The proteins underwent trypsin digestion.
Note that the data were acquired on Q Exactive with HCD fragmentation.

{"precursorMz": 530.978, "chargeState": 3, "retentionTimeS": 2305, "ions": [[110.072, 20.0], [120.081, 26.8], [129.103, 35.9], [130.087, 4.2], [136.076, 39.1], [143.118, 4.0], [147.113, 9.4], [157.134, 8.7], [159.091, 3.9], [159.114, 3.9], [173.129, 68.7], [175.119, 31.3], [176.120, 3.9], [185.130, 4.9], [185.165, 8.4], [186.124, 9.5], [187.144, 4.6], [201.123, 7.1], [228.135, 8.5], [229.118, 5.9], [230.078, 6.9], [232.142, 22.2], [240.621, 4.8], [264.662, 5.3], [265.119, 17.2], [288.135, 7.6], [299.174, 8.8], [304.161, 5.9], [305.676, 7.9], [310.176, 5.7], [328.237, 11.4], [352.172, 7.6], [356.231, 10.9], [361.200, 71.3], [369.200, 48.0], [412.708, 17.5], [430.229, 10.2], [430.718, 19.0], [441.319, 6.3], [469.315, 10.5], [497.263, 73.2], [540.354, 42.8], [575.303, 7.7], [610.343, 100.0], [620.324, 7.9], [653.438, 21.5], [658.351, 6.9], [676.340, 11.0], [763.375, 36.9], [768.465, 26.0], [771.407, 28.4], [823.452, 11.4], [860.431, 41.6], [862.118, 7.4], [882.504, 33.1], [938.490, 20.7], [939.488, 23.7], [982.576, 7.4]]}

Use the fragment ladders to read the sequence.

For precursor m/z 530.978 and charge 3+: neutral mass 1589.912 Da.

Take water plus a proton (19.018) as the start and read the y series from the C-terminus:
y1 175.119: +156.101 = R
y2 232.142: +57.023 = G
y3 369.200: +137.058 = H
y4 497.263: +128.063 = Q
y5 610.343: +113.080 = L/I
y7 823.452: +213.109 = maybe G + R, or N + V; order not shown
y8 938.490: +115.038 = D
From the end of the y ladder to the whole peptide (MH+): 652.43 = an open gap

Take a proton (1.007) as the start and read the b series from the N-terminus:
b2 186.124: +185.117 = maybe G + K; order not shown
b4 356.231: +170.107 = maybe A + V, or G + L/I; order not shown
b5 469.315: +113.084 = L/I
b6 540.354: +71.039 = A
b7 653.438: +113.084 = L/I
b8 768.465: +115.027 = D
b9 882.504: +114.039 = N

b 882.504 plus y 610.343 differs from the neutral mass plus two protons by 99.08 = V

The steps fix [gap 185.117][gap 170.107]LALDNVLQHGR, where a mass stands for residues that they leave open. Read L as L or I.

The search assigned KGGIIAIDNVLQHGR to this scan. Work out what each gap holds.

185.117 = KG (calculated 185.116)
170.107 = GI (calculated 170.106)
Its calculated mass is 1589.900 Da, and the precursor gives 1589.912.

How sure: 99%
Annotated peaks:
175.12,y1+
232.14,y2+
369.20,y3+
497.26,y4+
610.34,y5+
305.68,y5++
823.45,y7+
938.49,y8+
186.12,b2+
356.23,b4+
469.32,b5+
540.35,b6+
653.44,b7+
768.47,b8+
882.50,b9+
352.17,y3-NH3+
240.62,y4-NH3++
328.24,a4+
441.32,a5+
157.13,IA-CO internal
185.13,IA internal
201.12,ID-CO internal
228.14,GGI internal
229.12,ID internal
230.08,DN internal
110.07,Imm-H
939.49,y8+ M+1